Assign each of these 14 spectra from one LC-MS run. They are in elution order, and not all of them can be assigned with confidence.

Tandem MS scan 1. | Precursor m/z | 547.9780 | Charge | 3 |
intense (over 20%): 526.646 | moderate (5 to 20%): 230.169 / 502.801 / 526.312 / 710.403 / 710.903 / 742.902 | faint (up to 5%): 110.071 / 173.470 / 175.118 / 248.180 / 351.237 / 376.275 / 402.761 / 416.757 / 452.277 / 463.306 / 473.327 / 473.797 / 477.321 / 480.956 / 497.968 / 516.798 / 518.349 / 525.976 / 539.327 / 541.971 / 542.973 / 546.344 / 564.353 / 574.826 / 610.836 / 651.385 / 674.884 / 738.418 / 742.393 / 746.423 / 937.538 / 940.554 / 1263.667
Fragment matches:
| m/z | ion |
|---|---|
| 376.275 | y1 +K(tmt) |
| 463.306 | y2 +S |
| 351.237 | b3²⁺ +(tmt)-K(tmt)GG |
| 416.757 | b4²⁺ +M |
| 452.277 | b5²⁺ +A |
| 516.798 | b6²⁺ +Q(deam) |
| 546.344 | y3-CH4SO |
| 746.423 | y5-CH4SO |
| 526.646 | precursor-CH4SO³⁺ |
| 541.971 | precursor-H2O³⁺ |
| 230.169 | cleaved tag |
Suggested sequence: (tmt)-K(tmt)GGMAQ(deam)M(ox)SK(tmt), high

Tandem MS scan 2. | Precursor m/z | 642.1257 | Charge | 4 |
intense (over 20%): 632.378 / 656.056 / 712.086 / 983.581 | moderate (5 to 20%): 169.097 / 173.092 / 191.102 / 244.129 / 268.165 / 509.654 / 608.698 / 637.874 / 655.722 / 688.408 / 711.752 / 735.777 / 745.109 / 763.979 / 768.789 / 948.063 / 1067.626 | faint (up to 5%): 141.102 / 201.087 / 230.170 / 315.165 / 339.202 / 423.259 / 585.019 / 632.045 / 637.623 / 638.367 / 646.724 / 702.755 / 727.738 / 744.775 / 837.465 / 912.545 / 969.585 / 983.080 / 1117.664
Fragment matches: none
Suggested sequence: no peptide assigned

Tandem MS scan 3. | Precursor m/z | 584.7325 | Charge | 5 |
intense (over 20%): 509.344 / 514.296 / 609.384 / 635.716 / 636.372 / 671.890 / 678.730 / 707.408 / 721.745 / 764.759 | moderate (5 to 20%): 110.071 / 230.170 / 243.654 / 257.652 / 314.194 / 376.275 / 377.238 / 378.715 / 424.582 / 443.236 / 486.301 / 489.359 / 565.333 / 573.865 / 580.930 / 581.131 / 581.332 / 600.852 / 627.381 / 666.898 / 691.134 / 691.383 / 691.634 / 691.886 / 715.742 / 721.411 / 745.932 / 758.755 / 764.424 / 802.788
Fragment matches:
| m/z | ion |
|---|---|
| 376.275 | y1 +K(tmt) |
| 489.359 | y2 +I |
| 509.344 | y5²⁺ +GNK(tmt) |
| 573.865 | y6²⁺ +E |
| 609.384 | y7²⁺ +A |
| 666.898 | y8²⁺ +D |
| 745.932 | y10²⁺ +GT |
| 635.716 | y12³⁺ +GK(tmt) |
| 678.730 | y13³⁺ +E |
| 721.745 | y14³⁺ +E |
| 764.759 | y15³⁺ +E |
| 377.238 | b1 +(tmt)-F |
| 514.296 | b2 +H |
| 257.652 | b2²⁺ |
| 627.381 | b3 +I |
| 314.194 | b3²⁺ |
| 378.715 | b4²⁺ +E |
| 443.236 | b5²⁺ +E |
| 486.301 | a2 |
| 580.930 | precursor-H2O⁵⁺ |
| 581.131 | precursor-NH3⁵⁺ |
| 110.071 | H immonium |
| 230.170 | cleaved tag |
| 581.332 | precursor-NH3⁵⁺ isotope |
Suggested sequence: (tmt)-FHIEEEGK(tmt)GTDAEGNK(tmt)IK(tmt) via the M+1 peak, very high

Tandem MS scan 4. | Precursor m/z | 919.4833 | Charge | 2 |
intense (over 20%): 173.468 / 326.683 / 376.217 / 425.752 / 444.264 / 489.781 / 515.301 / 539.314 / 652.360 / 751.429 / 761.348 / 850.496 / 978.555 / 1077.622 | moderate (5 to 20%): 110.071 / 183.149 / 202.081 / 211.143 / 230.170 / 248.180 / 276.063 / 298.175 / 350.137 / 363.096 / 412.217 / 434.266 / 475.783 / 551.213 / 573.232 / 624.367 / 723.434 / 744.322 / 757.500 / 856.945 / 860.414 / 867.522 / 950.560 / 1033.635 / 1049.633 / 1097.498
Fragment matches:
| m/z | ion |
|---|---|
| 551.213 | y5 |
| 761.348 | y7 +PL |
| 860.414 | y8 +V |
| 444.264 | b2 +(tmt)-VD |
| 515.301 | b3 +A |
| 652.360 | b4 +H |
| 751.429 | b5 +V |
| 850.496 | b6 +V |
| 978.555 | b7 +Q |
| 489.781 | b7²⁺ |
| 1077.622 | b8 +V |
| 539.314 | b8²⁺ |
| 744.322 | y7-NH3 |
| 624.367 | a4 |
| 723.434 | a5 |
| 950.560 | a7 |
| 1049.633 | a8 |
| 183.149 | int. PL-CO |
| 211.143 | int. PL |
| 276.063 | int. N(deam)C(cam) |
| 298.175 | int. PLS |
| 363.096 | int. SN(deam)C(cam) |
| 573.232 | int. PLSN(deam)C(cam) |
| 110.071 | H immonium |
| 230.170 | cleaved tag |
Suggested sequence: (tmt)-VDAHVVQVPLSN(deam)C(cam)GL, moderate

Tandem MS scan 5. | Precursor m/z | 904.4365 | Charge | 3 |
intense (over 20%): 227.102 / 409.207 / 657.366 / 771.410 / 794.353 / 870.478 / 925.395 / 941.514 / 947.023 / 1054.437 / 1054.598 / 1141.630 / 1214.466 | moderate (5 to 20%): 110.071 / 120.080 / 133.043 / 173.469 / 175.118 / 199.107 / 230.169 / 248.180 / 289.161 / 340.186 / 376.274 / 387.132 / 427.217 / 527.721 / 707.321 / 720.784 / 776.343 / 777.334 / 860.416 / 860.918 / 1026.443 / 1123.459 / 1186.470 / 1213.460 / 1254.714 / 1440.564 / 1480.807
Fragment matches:
| m/z | ion |
|---|---|
| 175.118 | y1 +R |
| 289.161 | y3 +GG |
| 657.366 | y7 |
| 771.410 | y8 +N |
| 870.478 | y9 +V |
| 941.514 | y10 +A |
| 1054.598 | y11 +L |
| 1141.630 | y12 +S |
| 1254.714 | y13 +L |
| 707.321 | b4 |
| 794.353 | b5 +S |
| 925.395 | b6 +M |
| 1054.437 | b7 +E |
| 1214.466 | b8 +C(cam) |
| 776.343 | b5-H2O |
| 1026.443 | a7 |
| 1186.470 | a8 |
| 133.043 | C(cam) immonium |
| 230.169 | cleaved tag |
Suggested sequence: (tmt)-SETC(cam)SMEC(cam)P(ox)ELSLAVNPGTLGGR via the M+1 peak, high

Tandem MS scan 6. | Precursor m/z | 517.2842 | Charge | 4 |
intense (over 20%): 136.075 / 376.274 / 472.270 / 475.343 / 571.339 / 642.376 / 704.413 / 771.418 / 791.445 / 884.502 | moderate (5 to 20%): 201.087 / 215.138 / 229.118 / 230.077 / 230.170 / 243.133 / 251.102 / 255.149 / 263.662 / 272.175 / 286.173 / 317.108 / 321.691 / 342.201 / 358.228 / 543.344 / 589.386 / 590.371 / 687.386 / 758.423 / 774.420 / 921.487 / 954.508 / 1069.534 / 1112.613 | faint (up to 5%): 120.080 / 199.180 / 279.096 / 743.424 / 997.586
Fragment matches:
| m/z | ion |
|---|---|
| 376.274 | y1 +K(tmt) |
| 475.343 | y2 +V |
| 589.386 | y3 +N |
| 704.413 | y4 +N(deam) |
| 791.445 | y5 +S |
| 954.508 | y6 +Y |
| 1069.534 | y7 +D |
| 358.228 | b1 +(tmt)-Q |
| 472.270 | b2 +N |
| 571.339 | b3 +V |
| 642.376 | b4 +A |
| 771.418 | b5 +E |
| 884.502 | b6 +L |
| 997.586 | b7 +L |
| 1112.613 | b8 +D |
| 687.386 | y4-NH3 |
| 774.420 | y5-NH3 |
| 543.344 | a3 |
| 743.424 | a5 |
| 201.087 | int. AE |
| 215.138 | int. EL-CO |
| 229.118 | int. LD |
| 230.077 | int. N(deam)N |
| 243.133 | int. EL |
| 251.102 | int. YS |
| 279.096 | int. DY |
| 317.108 | int. SN(deam)N |
| 342.201 | int. LLD |
| 136.075 | Y immonium |
| 230.170 | cleaved tag |
Suggested sequence: (tmt)-QNVAELLDYSN(deam)NVK(tmt), low / (tmt)-QNVAELLDYSNN(deam)VK(tmt), low
Positional isomers that this scan does not fully resolve.

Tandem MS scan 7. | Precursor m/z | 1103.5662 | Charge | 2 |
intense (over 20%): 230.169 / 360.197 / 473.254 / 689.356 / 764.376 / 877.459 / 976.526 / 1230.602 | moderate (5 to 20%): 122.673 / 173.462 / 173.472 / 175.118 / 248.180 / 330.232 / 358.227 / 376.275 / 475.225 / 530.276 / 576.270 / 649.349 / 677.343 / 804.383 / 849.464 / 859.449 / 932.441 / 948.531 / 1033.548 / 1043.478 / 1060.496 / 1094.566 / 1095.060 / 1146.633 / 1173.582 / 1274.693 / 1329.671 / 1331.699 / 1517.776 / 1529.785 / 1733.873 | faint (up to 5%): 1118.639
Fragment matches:
| m/z | ion |
|---|---|
| 175.118 | y1 +R |
| 360.197 | y3 +GQ |
| 475.225 | y4 +D |
| 576.270 | y5 +T |
| 689.356 | y6 +I |
| 804.383 | y7 +D |
| 932.441 | y9 +GA |
| 1060.496 | y10 +Q |
| 1173.582 | y11 +I |
| 1230.602 | y12 +G |
| 1329.671 | y13 +V |
| 1529.785 | y15 +SL |
| 1733.873 | y17 +GF |
| 358.227 | b1 +(tmt)-Q |
| 473.254 | b2 +N(deam) |
| 530.276 | b3 +G |
| 677.343 | b4 +F |
| 764.376 | b5 +S |
| 877.459 | b6 +L |
| 976.526 | b7 +V |
| 1033.548 | b8 +G |
| 1146.633 | b9 +I |
| 1274.693 | b10 +Q |
| 1517.776 | b13 +GAD |
| 1043.478 | y10-NH3 |
| 859.449 | b6-H2O |
| 330.232 | a1 |
| 649.349 | a4 |
| 849.464 | a6 |
| 948.531 | a7 |
| 1118.639 | a9 |
| 1094.566 | precursor-H2O²⁺ |
| 1095.060 | precursor-NH3²⁺ |
| 230.169 | cleaved tag |
Suggested sequence: (tmt)-QN(deam)GFSLVGIQGADITDGQR, very high

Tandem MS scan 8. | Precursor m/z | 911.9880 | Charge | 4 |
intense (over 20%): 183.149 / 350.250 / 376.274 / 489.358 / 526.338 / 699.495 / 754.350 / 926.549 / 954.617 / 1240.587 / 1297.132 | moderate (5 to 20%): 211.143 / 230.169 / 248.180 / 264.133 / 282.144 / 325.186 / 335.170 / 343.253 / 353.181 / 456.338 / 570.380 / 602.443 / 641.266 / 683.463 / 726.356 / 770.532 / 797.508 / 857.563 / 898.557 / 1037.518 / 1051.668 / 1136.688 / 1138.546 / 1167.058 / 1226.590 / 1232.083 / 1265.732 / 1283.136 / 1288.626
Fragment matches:
| m/z | ion |
|---|---|
| 376.274 | y1 +K(tmt) |
| 489.358 | y2 +L |
| 602.443 | y3 +I |
| 699.495 | y4 +P |
| 350.250 | y4²⁺ |
| 770.532 | y5 +A |
| 857.563 | y6 +S |
| 954.617 | y7 +P |
| 1051.668 | y8 +P |
| 526.338 | y8²⁺ |
| 343.253 | b1 +(tmt)-I |
| 456.338 | b2 +L |
| 570.380 | b3 +N |
| 683.463 | b4 +L |
| 797.508 | b5 +N |
| 926.549 | b6 +E |
| 1136.688 | b8 +PL |
| 1265.732 | b9 +E |
| 1037.518 | b16²⁺ |
| 1138.546 | b18²⁺ +SN(deam) |
| 1167.058 | b19²⁺ +G |
| 1240.587 | b20²⁺ +F |
| 1297.132 | b21²⁺ +L |
| 1232.083 | b20-NH3²⁺ |
| 1288.626 | b21-NH3²⁺ |
| 898.557 | a6 |
| 183.149 | int. PL-CO |
| 211.143 | int. PL |
| 264.133 | int. PPS-H2O |
| 282.144 | int. PPS |
| 353.181 | int. PPSA |
| 641.266 | int. PHSN(deam)GF |
| 230.169 | cleaved tag |
Suggested sequence: (tmt)-ILNLNEPLETNEDDPHSN(deam)GFLPPSAPILK(tmt) via the M+1 peak, high

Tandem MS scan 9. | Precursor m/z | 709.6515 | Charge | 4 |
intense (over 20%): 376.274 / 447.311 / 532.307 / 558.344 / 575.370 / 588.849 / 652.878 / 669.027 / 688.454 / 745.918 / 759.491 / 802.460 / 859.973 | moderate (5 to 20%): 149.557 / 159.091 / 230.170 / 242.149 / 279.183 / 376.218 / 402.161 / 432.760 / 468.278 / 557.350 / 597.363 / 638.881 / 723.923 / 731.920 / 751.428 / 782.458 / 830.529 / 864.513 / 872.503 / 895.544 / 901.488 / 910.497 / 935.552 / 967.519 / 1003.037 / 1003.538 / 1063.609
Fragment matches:
| m/z | ion |
|---|---|
| 376.274 | y1 +K(tmt) |
| 447.311 | y2 +A |
| 575.370 | y3 +Q |
| 688.454 | y4 +L |
| 759.491 | y5 +A |
| 830.529 | y6 +A |
| 557.350 | b3 +(tmt)-VLN(deam) |
| 751.428 | b5 +GH |
| 376.218 | b5²⁺ |
| 864.513 | b6 +L |
| 432.760 | b6²⁺ |
| 935.552 | b7 +A |
| 468.278 | b7²⁺ |
| 1063.609 | b8 +Q |
| 532.307 | b8²⁺ |
| 588.849 | b9²⁺ +L |
| 652.878 | b10²⁺ +Q |
| 745.918 | b11²⁺ +W |
| 802.460 | b12²⁺ +I |
| 859.973 | b13²⁺ +D |
| 910.497 | b14²⁺ +T |
| 967.519 | b15²⁺ +N |
| 1003.037 | b16²⁺ +A |
| 558.344 | y3-NH3 |
| 901.488 | b14-H2O²⁺ |
| 242.149 | int. QL |
| 402.161 | int. DTNA |
| 159.091 | W immonium |
| 230.170 | cleaved tag |
| 1003.538 | b16²⁺ isotope |
Suggested sequence: (tmt)-VLN(deam)GHLAQLQWIDTNAAALQAK(tmt) via the M+1 peak, high

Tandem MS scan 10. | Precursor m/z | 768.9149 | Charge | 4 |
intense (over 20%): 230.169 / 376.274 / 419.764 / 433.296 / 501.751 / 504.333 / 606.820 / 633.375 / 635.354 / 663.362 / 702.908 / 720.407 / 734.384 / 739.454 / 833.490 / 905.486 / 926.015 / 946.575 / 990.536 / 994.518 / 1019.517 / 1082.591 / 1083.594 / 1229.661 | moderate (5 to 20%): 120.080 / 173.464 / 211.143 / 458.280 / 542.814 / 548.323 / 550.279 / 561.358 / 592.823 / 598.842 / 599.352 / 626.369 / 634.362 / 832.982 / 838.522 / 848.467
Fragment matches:
| m/z | ion |
|---|---|
| 376.274 | y1 +K(tmt) |
| 702.908 | y7²⁺ |
| 832.982 | y9²⁺ +FL |
| 926.015 | y11²⁺ +GE |
| 990.536 | y12²⁺ +E |
| 561.358 | b3 +(tmt)-FAL |
| 994.518 | b7 |
| 120.080 | F immonium |
| 230.169 | cleaved tag |
Suggested sequence: (tmt)-FALFDGNVEGEFLELEE(cam)NK(tmt)K(tmt), very low / (tmt)-FALFDGNVEGEFLELE(cam)ENK(tmt)K(tmt), very low / (tmt)-FALFDGNVEGEFLE(cam)LEENK(tmt)K(tmt), very low
Positional isomers that this scan does not fully resolve.

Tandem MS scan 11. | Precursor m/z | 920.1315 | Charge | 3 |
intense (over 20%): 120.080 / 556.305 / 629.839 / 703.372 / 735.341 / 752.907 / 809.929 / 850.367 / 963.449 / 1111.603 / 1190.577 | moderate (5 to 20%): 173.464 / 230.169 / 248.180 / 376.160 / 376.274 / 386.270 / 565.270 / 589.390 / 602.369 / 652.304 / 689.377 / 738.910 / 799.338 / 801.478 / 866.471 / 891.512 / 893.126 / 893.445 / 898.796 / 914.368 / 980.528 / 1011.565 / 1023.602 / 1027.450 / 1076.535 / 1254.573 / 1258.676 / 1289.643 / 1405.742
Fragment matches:
| m/z | ion |
|---|---|
| 565.270 | y4 |
| 652.304 | y5 +S |
| 799.338 | y6 +M(ox) |
| 914.368 | y7 +D |
| 1027.450 | y8 +L |
| 1254.573 | y10 +NL |
| 386.270 | b1 +(tmt)-R |
| 1111.603 | b8 |
| 556.305 | b8²⁺ |
| 1258.676 | b9 +F |
| 629.839 | b9²⁺ |
| 1405.742 | b10 +F |
| 703.372 | b10²⁺ |
| 752.907 | b11²⁺ +V |
| 809.929 | b12²⁺ +N |
| 866.471 | b13²⁺ +L |
| 980.528 | b15²⁺ +LD |
| 376.160 | y2-NH3 |
| 735.341 | y6-CH4SO |
| 850.367 | y7-CH4SO |
| 963.449 | y8-CH4SO |
| 1076.535 | y9-CH4SO |
| 1190.577 | y10-CH4SO |
| 1289.643 | y11-CH4SO |
| 898.796 | precursor-CH4SO³⁺ |
| 120.080 | F immonium |
| 230.169 | cleaved tag |
Suggested sequence: (tmt)-RPGQLTNDFFVNLLDM(ox)STAW(diox)R, high

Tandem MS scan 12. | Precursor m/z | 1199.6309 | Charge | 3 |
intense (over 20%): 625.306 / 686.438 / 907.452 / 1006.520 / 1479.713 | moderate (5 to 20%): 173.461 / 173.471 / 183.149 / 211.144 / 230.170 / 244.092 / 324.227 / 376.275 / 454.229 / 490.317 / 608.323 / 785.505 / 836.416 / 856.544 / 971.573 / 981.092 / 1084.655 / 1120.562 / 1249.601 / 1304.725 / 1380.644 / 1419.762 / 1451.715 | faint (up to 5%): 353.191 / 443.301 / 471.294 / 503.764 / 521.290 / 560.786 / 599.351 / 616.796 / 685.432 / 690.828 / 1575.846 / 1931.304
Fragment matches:
| m/z | ion |
|---|---|
| 376.275 | y1 +K(tmt) |
| 490.317 | y2 +N |
| 686.438 | y4 +PV |
| 785.505 | y5 +V |
| 856.544 | y6 +A |
| 971.573 | y7 +D |
| 1084.655 | y8 +L |
| 1419.762 | y11 +N(deam)GY |
| 1575.846 | y13 +GV |
| 521.290 | b2 +(tmt)-QY |
| 608.323 | b3 +S |
| 836.416 | b5 +PM |
| 907.452 | b6 +A |
| 1006.520 | b7 +V |
| 1120.562 | b8 +N |
| 1249.601 | b9 +E |
| 1380.644 | b10 +M |
| 1479.713 | b11 +V |
| 1451.715 | a11 |
| 183.149 | int. PL-CO |
| 211.144 | int. PL |
| 244.092 | int. NE |
| 324.227 | int. PLI |
| 471.294 | int. PLIF |
| 599.351 | int. PLIFAG |
| 230.170 | cleaved tag |
Suggested sequence: (tmt)-QYSPMAVNEMVPLIFAGVN(deam)GYLDAVPVNK(tmt) via the M+1 peak, high

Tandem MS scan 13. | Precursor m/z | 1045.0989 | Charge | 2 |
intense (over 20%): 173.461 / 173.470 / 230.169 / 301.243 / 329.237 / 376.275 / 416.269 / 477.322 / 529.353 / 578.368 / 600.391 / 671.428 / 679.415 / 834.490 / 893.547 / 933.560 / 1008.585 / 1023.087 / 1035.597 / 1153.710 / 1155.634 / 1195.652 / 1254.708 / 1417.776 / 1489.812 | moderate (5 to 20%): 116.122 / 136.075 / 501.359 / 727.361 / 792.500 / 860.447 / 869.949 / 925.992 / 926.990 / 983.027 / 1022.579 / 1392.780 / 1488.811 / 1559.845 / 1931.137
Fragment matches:
| m/z | ion |
|---|---|
| 376.275 | y1 +K(tmt) |
| 477.322 | y2 +T |
| 578.368 | y3 +T |
| 679.415 | y4 +T |
| 792.500 | y5 +L |
| 893.547 | y6 +T |
| 1155.634 | y8 +FD |
| 1254.708 | y9 +V |
| 1417.776 | y10 +Y |
| 1488.811 | y11 +A |
| 1559.845 | y12 +A |
| 329.237 | b1 +(tmt)-V |
| 416.269 | b2 +S |
| 529.353 | b3 +L |
| 600.391 | b4 +A |
| 671.428 | b5 +A |
| 834.490 | b6 +Y |
| 933.560 | b7 +V |
| 1195.652 | b9 +FD |
| 301.243 | a1 |
| 501.359 | a3 |
| 1035.597 | precursor-H2O²⁺ |
| 136.075 | Y immonium |
| 230.169 | cleaved tag |
| 1489.812 | y11 isotope |
Suggested sequence: (tmt)-VSLAAYVFDTLTTTK(tmt) via the M+1 peak, very high

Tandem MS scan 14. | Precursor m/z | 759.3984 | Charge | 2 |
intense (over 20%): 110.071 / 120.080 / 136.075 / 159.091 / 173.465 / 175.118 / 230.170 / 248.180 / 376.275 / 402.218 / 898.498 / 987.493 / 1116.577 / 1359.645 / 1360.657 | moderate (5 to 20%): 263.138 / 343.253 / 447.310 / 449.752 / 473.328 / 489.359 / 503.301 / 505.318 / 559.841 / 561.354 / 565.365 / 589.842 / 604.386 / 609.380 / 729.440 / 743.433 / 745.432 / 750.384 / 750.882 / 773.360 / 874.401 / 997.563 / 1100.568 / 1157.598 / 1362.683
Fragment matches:
| m/z | ion |
|---|---|
| 175.118 | y1 +R |
| 745.432 | y6 |
| 1116.577 | y9 +NQE |
| 402.218 | b2 +(tmt)-GN(deam) |
| 773.360 | b5 +NQE |
| 874.401 | b6 +T |
| 987.493 | b7 +L |
| 1100.568 | b8 +I |
| 1157.598 | b9 +G |
| 750.384 | precursor-H2O²⁺ |
| 750.882 | precursor-NH3²⁺ |
| 159.091 | W immonium |
| 230.170 | cleaved tag |
Suggested sequence: (tmt)-GN(deam)NQETLIGWR, very high

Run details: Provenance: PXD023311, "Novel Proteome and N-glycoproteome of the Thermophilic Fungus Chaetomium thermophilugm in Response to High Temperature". The sample under study is from Thermochaetoides thermophila. Sample conditions: strain: CGMCC 3.17990; material: mycelium; medium: CCM medium; time: 3 days growth; temperature: 30, 50 and 55 °C mixed in one TMT set; fraction: 14. The enzyme used for digestion was trypsin. Instrument used: Q Exactive Plus. Fragmentation used: HCD.